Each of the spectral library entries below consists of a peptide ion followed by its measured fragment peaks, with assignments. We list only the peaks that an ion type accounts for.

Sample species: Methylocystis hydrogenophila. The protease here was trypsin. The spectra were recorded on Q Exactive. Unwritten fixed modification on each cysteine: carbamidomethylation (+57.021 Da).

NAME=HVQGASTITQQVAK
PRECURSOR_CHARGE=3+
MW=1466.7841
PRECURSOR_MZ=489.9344
110.072  0.257 imm. H
129.102  0.145 y1-H2O
130.086  0.094 y1-NH3
147.113  0.156 y1
187.144  0.098 int. TI-CO
200.139  0.049 y2-H2O
209.140  0.142 a2
215.139  0.044 int. TI
218.150  0.147 y2
228.135  0.048 int. VQ
230.114  0.119 int. TQ
237.135  0.210 b2
257.125  0.063 int. QQ
281.640  0.069 b6-H2O^2
317.219  0.110 y3
332.164  0.100 b7-H2O^2
337.695  0.064 y6^2
347.183  0.073 b3-H2O
358.172  0.162 int. TQQ
365.194  0.059 b3
422.215  0.214 b4
427.267  0.045 y4-H2O
428.249  0.064 y4-NH3
439.230  0.049 b9-H2O^2
445.276  0.149 y4
448.236  0.050 b9^2
457.242  0.085 int. TQQV
465.257  0.069 a5
493.252  0.331 b5
556.311  0.091 y5-NH3
562.273  0.223 b6-H2O
573.336  0.196 y5
580.284  0.111 b6
657.357  0.048 y6-NH3
663.321  0.343 b7-H2O
674.383  1.000 y6
681.331  0.221 b7
776.402  0.045 b8-H2O
787.467  0.161 y7
794.415  0.056 b8
Certainty: high

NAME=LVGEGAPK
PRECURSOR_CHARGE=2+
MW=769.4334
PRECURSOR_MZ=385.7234
70.066  0.121 imm. P
72.082  0.502 imm. V
84.045  0.019 imm. E-H2O
84.081  0.074 imm. K-NH3
86.097  1.000 imm. L/I
129.103  0.076 y1-H2O
130.086  0.027 y1-NH3
147.113  0.057 y1
157.097  0.018 int. VG
159.077  0.035 int. GE-CO
185.165  0.955 a2
187.071  0.023 int. GE
213.160  0.191 b2
226.155  0.087 y2-H2O
244.094  0.057 int. GEG
244.166  0.606 y2
315.130  0.045 int. GEGA
315.202  0.020 y3
329.181  0.011 y7^2
372.224  0.091 y4
501.266  0.018 y5
558.289  0.672 y6
657.356  0.142 y7
Certainty: high

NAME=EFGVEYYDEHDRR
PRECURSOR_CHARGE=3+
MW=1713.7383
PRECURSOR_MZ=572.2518
120.081  0.323 imm. F
129.102  0.389 int. GV-CO
136.076  0.159 imm. Y
157.097  0.074 int. GV
175.119  0.227 y1
249.123  0.328 a2
259.108  0.227 b2-H2O
277.118  0.044 b2
286.139  0.053 int. GVE
292.156  0.064 y4^2
313.210  0.058 y2-H2O
316.130  0.035 b3-H2O
331.220  0.288 y2
356.678  0.251 y5^2
414.191  0.074 y6^2
495.724  0.208 y7^2
568.738  0.043 y8-NH3^2
577.254  0.498 y8^2
632.771  0.319 y9-H2O^2
641.776  1.000 y9^2
691.306  0.106 y10^2
710.817  0.055 y11-H2O^2
711.312  0.064 y11-NH3^2
712.343  0.038 y5
719.821  0.719 y11^2
793.356  0.081 y12^2
Certainty: high

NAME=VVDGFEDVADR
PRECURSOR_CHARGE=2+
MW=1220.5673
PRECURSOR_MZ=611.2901
102.055  0.015 imm. E
120.081  0.148 imm. F
171.149  1.000 a2
175.119  0.209 y1
177.102  0.018 int. GF-CO
187.107  0.022 int. VD-CO
199.144  0.334 b2
205.097  0.014 int. GF
215.103  0.040 int. VD
272.125  0.029 int. VDG
290.146  0.023 y2
314.171  0.069 b3
320.124  0.052 int. DGF
344.152  0.013 y3-NH3
361.184  0.070 y3
371.190  0.027 b4
419.195  0.025 int. VDGF
449.167  0.017 int. DGFE
460.251  0.146 y4
575.278  0.142 y5
686.311  0.026 y6-H2O
704.321  0.212 y6
851.389  0.101 y7
908.411  0.345 y8
1005.423  0.038 y9-H2O
1006.410  0.039 y9-NH3
1023.438  0.933 y9
1104.504  0.013 y10-H2O
1122.505  0.082 y10
Certainty: high